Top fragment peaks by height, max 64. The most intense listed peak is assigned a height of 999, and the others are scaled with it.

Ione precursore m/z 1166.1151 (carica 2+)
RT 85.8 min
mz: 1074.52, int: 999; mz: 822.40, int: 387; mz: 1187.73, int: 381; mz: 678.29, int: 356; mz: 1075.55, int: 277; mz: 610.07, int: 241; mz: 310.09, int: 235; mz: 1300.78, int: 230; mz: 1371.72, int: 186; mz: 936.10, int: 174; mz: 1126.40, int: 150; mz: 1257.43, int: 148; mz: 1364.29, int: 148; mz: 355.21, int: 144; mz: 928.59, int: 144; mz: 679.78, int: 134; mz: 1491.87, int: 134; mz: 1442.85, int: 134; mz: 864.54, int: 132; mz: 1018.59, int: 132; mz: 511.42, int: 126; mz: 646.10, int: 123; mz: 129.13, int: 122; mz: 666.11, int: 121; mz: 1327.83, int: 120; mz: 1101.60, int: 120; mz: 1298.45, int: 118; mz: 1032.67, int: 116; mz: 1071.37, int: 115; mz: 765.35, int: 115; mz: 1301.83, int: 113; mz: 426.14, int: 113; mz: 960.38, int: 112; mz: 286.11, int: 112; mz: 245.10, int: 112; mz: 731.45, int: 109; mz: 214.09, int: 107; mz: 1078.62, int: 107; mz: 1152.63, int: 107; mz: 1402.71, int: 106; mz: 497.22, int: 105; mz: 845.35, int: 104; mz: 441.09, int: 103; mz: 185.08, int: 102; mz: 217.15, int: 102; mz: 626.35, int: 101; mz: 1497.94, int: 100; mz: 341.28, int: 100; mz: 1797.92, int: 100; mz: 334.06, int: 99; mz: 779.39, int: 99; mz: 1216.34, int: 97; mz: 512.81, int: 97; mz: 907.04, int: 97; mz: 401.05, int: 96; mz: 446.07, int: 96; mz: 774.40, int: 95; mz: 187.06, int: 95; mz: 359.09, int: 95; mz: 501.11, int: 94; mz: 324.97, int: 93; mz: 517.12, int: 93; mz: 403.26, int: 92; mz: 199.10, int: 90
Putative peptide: AAASFSPEQAALLPLGEPTAVYK (fairly high)
Modifications: none
Error: -0.1 ppm
Organism: Mus musculus
Observed mass: 2330.216 Da
Order taken from the database: S4-Q9, P14-L15, G16-E17, P18-V21, Y22-K23
Explained peaks:
mz,ion
310.09,y2
678.29,y6
864.54,y8
1074.52,y10
1187.73,y11
1300.78,y12
1371.72,y13
1442.85,y14
214.09,b3
960.38,b10
1257.43,b13
129.13,y1-H2O
517.12,b6-H2O
1126.40,b12-H2O
1075.55,y10 13C
1301.83,y12 13C

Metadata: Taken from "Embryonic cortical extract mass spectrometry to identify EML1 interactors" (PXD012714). The sample was taken from Mus musculus. Proteins were subjected to digestion with trypsin. The fragmentation method was HCD, and the measurements were made on Orbitrap Fusion. MS2 resolution: low (0.5 m/z tolerance).